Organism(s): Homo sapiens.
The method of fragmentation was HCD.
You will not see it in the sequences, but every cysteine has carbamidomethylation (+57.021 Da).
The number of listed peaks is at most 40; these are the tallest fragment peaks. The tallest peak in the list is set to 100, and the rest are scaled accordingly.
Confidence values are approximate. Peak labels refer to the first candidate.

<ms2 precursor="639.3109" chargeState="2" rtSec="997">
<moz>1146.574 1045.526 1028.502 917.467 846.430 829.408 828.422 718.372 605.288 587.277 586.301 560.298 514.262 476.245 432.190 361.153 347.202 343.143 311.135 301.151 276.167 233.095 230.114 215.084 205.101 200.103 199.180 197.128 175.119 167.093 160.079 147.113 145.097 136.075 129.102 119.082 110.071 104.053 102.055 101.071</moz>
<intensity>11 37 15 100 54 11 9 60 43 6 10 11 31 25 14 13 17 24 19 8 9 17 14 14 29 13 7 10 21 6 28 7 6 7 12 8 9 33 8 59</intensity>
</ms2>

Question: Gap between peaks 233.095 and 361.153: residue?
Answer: That is a gap of 128.058, so it matches glutamine (Q) (residue mass 128.059).

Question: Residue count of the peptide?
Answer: 11 residues long.

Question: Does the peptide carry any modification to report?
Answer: No.

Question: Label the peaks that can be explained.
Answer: 917.467 -> y8, 718.372 -> y6, 101.071 -> imm Q, 846.430 -> y7, 605.288 -> y5, 1045.526 -> y9, 104.053 -> imm M, 514.262 -> y9-18^2, 205.101 -> a2, 476.245 -> y4, 343.143 -> b3-18, 175.119 -> y1, 347.202 -> y3, 233.095 -> b2, 1028.502 -> y9-17, 215.084 -> b2-18, 230.114 -> int. TQ, 432.190 -> b4, 361.153 -> b3, 200.103 -> int. QA, 829.408 -> y7-17, 1146.574 -> y10, 828.422 -> y7-18, 276.167 -> y2, 301.151 -> int. TQA, 102.055 -> imm E, 587.277 -> y5-18

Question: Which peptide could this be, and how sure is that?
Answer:
1. MTQAQLEEATR [99%]

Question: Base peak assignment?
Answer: m/z 917.467 is identified as y8, representing the last 8 residues (AQLEEATR), charge 1+.